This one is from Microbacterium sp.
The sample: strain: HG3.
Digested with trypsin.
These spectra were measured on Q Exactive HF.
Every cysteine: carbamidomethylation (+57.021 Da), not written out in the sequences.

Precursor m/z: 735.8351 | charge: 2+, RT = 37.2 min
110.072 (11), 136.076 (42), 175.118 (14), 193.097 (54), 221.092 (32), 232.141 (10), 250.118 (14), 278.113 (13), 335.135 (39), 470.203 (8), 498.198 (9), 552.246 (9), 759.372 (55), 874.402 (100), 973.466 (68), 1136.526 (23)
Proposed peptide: GYNYVDGNNELGR (confidence 0.99)
Modified residues: none | Elemental formula: C62H91N19O23 | Precursor mass error: +1.4 ppm | Matched intensity: 96% | Backbone bonds with an ion: 7 of 12 | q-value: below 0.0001 | Observed mass: 1469.656 Da | Stretches of unproven order: G1-Y2, G7-L11
Peak labels:
874.402,y8
973.466,y9
759.372,y7
193.097,a2
136.076,imm(Y)
335.135,b3
221.092,b2
1136.526,y10
175.118,y1
250.118,internal YN-28
278.113,internal YN
232.141,y2
498.198,b4
470.203,a4